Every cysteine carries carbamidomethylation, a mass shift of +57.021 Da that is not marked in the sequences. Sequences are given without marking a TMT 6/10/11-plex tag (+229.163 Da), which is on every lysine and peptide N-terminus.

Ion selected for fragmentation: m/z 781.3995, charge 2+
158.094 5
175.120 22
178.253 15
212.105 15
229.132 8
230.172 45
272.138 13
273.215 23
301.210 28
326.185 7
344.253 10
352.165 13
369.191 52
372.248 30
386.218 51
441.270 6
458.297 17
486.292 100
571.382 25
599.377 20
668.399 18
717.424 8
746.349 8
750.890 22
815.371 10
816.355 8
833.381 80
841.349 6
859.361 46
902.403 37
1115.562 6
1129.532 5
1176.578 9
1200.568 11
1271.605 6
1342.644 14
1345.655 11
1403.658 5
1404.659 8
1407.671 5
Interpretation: none found
Neutral mass: 1560.784 Da

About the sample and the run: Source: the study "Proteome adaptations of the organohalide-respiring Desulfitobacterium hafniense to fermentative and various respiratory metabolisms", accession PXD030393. The biological source of the sample is Desulfitobacterium hafniense DCB-2. Desulfitobacterium hafniense strain DCB-2 was grown in six conditions (pyruvate fermentation and five respiratory combinations of electron donors: pyruvate, lactate, H2; and acceptors: fumarate, the organohalide 3-chloro-4-hydroxyphenylacetate) to identify proteins linked to each energy metabolism. Triplicate cultures (18 samples) were split over two TMT10plex sets with a pooled bridge channel, each set fractionated into 12 OFF-Gel fractions. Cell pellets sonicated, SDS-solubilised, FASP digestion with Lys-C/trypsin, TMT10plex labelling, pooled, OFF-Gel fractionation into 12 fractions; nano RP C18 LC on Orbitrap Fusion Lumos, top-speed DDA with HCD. Sample details: strain: DCB-2; material: cells; extract: OFF-Gel peptide fraction; fraction: 07. Protein cleavage by trypsin. Peptides were fragmented with HCD and the spectra were recorded on Orbitrap Fusion Lumos.